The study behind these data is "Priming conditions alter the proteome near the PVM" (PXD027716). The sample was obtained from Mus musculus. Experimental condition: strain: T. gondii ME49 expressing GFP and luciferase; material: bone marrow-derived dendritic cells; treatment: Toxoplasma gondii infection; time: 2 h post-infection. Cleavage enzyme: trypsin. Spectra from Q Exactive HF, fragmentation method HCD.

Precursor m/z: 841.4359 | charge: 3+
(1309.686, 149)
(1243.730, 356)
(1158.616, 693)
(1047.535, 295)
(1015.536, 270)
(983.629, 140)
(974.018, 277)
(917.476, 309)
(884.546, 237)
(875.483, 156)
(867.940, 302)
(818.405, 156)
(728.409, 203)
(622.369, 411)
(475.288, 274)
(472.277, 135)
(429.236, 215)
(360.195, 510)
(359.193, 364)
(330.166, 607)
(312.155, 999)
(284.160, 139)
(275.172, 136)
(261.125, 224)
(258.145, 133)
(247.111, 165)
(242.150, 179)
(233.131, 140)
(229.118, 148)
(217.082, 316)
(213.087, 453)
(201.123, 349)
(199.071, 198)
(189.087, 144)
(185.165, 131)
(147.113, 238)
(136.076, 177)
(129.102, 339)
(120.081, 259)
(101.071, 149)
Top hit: DTLVM[Oxidation]LVVDM[Oxidation]SKPWTALDSLQK (confident, 99%)
Formula: C111H184N26O36S2 | Calculated mass: 2521.2808 Da | Bond coverage: 12 of 21 | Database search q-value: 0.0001 | From protein: Cytoplasmic dynein 1 light intermediate chain 1 (Dync1li1, Q8R1Q8) | Location: 143-164 | Observed mass: 2521.286 Da | Order not fixed by the main ion series: D1-T2, D9-K12, P13-W14, T15-D18, S19-L20
Assigned peaks:
mz,ion
101.071,imm. Q
129.102,y1-H2O
147.113,y1
189.087,a2
199.071,b2-H2O
201.123,internal SL
217.082,b2
229.118,internal LD
233.131,internal M[Oxidation]L-CO
242.150,internal LQ
247.111,internal VM[Oxidation]
258.145,y2-NH3
261.125,internal M[Oxidation]L
275.172,y2
312.155,b3-H2O
330.166,b3
360.195,internal LVM[Oxidation]
429.236,b4
475.288,y4
818.405,y14++
867.940,y15++
875.483,y8
917.476,y16++
974.018,y17++
1015.536,y18-CH4SO++
1047.535,y18++
1158.616,y10